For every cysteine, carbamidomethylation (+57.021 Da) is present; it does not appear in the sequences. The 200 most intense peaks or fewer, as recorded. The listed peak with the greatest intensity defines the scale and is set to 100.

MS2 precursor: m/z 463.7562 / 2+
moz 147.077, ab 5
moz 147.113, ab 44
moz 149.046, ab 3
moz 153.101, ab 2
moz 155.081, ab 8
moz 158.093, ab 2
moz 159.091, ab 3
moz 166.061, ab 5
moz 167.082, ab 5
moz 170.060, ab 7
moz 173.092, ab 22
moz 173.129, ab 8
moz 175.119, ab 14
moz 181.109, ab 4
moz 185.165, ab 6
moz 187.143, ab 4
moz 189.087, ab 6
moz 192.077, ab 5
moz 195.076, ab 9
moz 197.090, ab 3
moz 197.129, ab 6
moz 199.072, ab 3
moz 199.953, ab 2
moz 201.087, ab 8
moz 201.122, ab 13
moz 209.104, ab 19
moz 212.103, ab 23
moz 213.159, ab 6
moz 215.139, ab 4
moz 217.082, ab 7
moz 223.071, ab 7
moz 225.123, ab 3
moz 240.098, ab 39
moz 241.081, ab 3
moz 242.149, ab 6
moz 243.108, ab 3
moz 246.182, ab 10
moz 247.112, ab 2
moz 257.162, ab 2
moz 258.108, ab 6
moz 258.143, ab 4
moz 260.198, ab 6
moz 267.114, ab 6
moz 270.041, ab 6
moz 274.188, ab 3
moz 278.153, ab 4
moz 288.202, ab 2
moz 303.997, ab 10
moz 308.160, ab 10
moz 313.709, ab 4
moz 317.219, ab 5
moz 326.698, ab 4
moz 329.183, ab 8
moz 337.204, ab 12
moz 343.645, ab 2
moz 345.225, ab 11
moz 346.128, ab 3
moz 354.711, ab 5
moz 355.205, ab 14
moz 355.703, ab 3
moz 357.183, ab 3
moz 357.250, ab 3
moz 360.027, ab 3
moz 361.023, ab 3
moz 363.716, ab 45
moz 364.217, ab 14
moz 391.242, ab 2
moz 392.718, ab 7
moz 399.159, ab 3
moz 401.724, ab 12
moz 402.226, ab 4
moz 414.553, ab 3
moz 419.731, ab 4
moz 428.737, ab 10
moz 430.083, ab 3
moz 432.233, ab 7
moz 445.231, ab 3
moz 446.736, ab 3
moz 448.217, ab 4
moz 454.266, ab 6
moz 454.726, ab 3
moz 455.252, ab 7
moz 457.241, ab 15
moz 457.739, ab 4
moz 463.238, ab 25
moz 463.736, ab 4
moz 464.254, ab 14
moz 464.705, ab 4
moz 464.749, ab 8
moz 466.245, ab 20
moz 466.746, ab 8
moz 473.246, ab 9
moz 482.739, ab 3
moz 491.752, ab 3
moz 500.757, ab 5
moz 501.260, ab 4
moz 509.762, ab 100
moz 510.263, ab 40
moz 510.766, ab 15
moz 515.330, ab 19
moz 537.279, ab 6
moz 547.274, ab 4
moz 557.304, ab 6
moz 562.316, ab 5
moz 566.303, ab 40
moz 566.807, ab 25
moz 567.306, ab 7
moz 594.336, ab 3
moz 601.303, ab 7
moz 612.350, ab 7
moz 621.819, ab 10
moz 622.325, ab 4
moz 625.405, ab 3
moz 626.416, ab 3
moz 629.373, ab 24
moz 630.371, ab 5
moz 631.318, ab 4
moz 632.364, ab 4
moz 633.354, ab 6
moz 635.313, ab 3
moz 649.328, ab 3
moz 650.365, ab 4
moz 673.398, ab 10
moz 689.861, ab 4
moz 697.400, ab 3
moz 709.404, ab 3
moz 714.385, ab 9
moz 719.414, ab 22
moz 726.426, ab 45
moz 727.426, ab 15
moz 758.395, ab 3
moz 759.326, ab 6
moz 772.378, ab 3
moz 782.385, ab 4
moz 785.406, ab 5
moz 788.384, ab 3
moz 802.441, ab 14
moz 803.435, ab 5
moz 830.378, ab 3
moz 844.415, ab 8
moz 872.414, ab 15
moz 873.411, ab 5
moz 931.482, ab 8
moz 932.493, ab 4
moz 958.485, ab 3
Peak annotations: 726.426 is y7 | 363.716 is y7^2 | 629.373 is y6 | 173.092 is a2 | 515.330 is y5 | 727.426 is y7 M+1 | 364.217 is y7^2 M+1 | 355.205 is y7-NH3^2 | 175.119 is y1 | 345.225 is y3 | 201.087 is b2 | 612.350 is y6-NH3 | 242.149 is int(GLA) | 630.371 is y6 M+1 | 635.313 is b7-H2O | 274.188 is y2 | 355.703 is y7-NH3^2 M+1 | 709.404 is y7-NH3 | 257.162 is y2-NH3 | 158.093 is y1-NH3
Likeliest peptide: AEPNGLAVR (99%)
Modifications: none
Formula: C39H67N13O13
Precursor error: -0.3 ppm
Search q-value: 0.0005
Order not shown by the fragments: A1-E2, G5-L6

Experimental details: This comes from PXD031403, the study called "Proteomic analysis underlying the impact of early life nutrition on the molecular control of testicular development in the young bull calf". Sampled organism(s): Bos taurus. Sample details: material: testes parenchyma. The protease used was trypsin. The fragmentation method was HCD, and the measurements were made on Q Exactive.